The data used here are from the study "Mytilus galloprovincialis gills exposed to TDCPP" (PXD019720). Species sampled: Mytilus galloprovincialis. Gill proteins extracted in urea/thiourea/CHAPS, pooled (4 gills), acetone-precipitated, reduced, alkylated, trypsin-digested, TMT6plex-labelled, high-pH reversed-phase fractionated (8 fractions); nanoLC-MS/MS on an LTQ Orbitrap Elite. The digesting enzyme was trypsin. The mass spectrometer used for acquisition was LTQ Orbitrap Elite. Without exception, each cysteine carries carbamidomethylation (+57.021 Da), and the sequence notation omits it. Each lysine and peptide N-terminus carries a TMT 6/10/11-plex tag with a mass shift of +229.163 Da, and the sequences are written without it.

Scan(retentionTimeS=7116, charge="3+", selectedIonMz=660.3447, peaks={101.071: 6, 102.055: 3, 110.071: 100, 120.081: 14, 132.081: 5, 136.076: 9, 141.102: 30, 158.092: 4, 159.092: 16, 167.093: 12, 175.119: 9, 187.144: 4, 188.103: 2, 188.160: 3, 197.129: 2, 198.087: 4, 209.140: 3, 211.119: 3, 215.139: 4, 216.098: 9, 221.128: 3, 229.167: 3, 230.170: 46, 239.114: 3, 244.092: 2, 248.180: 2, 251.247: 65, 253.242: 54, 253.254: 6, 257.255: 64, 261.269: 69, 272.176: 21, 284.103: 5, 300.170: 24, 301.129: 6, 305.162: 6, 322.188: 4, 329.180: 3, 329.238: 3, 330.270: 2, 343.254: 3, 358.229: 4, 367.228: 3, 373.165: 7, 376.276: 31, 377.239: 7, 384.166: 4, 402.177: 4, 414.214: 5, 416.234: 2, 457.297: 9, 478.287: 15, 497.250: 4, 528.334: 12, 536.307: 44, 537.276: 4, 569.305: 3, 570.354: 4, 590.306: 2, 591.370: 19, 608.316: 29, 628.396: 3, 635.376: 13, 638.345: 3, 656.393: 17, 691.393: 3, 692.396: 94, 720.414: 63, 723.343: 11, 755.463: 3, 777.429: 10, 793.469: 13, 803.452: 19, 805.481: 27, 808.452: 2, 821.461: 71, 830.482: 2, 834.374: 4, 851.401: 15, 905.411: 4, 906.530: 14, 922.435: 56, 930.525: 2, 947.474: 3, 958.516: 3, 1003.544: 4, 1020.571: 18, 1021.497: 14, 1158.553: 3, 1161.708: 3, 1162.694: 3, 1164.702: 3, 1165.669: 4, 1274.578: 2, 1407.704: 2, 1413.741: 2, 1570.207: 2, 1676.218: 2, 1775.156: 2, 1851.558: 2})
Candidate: FTLETHVAQDAGGTFR (99%)
Mods: only the fixed ones; Molecular formula: C85[13C]4H136N23[15N]O27; Intensity explained: 41%; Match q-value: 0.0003; Source protein: Heparan sulfate proteoglycan 2 (Perlecan) (MGAL_10B082162, A0A8B6H9R0); Position in protein: 2079-2094; Measured neutral mass: 1978.012 Da; Order not fixed by the main ion series: G12-T14
Peak labels: 101.071 imm. Q | 102.055 imm. E | 110.071 imm. H | 120.081 imm. F | 158.092 y1-NH3 | 175.119 y1 | 198.087 internal GGT-H2O | 216.098 internal GGT | 230.170 tag ion | 244.092 internal DAG | 305.162 y2-NH3 | 322.188 y2 | 377.239 b1 | 478.287 b2 | 537.276 y5 | 590.306 y6-H2O | 591.370 b3 | 608.316 y6 | 720.414 b4 | 723.343 y7 | 793.469 a5 | 803.452 b5-H2O | 821.461 b5 | 834.374 y8-NH3 | 851.401 y8 | 905.411 y9-NH3 | 922.435 y9 | 930.525 a6 | 958.516 b6 | 1021.497 y10